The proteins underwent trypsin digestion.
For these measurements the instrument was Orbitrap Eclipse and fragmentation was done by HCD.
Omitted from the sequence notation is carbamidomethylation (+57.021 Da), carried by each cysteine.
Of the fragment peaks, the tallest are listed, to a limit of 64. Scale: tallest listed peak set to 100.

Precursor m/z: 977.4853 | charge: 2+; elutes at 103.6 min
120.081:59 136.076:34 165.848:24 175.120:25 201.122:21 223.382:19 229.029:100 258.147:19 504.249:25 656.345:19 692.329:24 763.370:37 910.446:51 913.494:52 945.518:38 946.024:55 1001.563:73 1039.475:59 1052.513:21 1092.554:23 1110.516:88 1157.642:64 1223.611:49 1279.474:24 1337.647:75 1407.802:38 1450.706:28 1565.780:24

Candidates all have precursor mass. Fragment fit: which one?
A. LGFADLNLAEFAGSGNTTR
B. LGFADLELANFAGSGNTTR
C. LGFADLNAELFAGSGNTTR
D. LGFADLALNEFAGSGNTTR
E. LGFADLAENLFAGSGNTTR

It is A, LGFADLNLAEFAGSGNTTR.

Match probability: 0.99
Annotated peaks: 120.08 (imm. F), 175.12 (y1), 504.25 (b5), 692.33 (y7), 763.37 (y8), 910.45 (y9), 1039.48 (y10), 1110.52 (y11), 1223.61 (y12), 1337.65 (y13), 1450.71 (y14), 1565.78 (y15)